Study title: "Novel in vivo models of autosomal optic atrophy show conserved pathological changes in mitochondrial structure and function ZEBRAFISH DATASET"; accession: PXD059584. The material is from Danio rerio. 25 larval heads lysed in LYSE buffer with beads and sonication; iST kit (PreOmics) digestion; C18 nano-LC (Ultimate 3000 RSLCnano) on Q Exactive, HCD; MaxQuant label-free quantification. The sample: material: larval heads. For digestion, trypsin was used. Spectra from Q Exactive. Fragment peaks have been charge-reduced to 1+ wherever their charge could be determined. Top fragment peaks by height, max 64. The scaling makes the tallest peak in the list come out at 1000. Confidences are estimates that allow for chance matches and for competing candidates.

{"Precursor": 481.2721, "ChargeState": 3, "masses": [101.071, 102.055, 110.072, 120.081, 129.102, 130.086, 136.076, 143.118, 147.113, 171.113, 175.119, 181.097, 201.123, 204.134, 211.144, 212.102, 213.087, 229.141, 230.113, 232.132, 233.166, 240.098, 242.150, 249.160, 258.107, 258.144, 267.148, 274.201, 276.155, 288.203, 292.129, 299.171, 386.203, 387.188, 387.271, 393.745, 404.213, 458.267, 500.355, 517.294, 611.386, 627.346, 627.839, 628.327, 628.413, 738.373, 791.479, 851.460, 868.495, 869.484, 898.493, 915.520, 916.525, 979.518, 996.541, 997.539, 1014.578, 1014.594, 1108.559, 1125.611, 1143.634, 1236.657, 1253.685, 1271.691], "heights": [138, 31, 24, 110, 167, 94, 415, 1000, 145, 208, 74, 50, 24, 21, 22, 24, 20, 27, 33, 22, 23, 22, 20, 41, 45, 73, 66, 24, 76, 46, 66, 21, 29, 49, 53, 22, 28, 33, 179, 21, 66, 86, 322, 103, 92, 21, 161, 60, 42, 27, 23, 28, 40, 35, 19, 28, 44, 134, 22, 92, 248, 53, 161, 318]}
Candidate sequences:
1. GLQEVERLIQEK, probability 0.99
Modifications: none | Matched intensity: 62% | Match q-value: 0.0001
Assigned peaks: 101.07: immonium Q, 102.06: immonium E, 129.10: y1-18, 130.09: y1-17, 143.12: a2, 147.11: y1, 171.11: b2, 230.11: internal-QE-28, 240.10: internal-QE-18, 242.15: internal-LQ, 258.11: internal-QE, 258.14: y2-18, 276.16: y2, 299.17: b3, 386.20: y3-18, 387.19: y3-17, 393.75: y6^2+, 404.21: y3, 458.27: y7^2+, 517.29: y4, 627.35: y10-18^2+, 627.84: y10-17^2+, 898.49: y7-17, 915.52: y7, 1014.59: y8, 1143.63: y9, 1253.69: y10-18, 1271.69: y10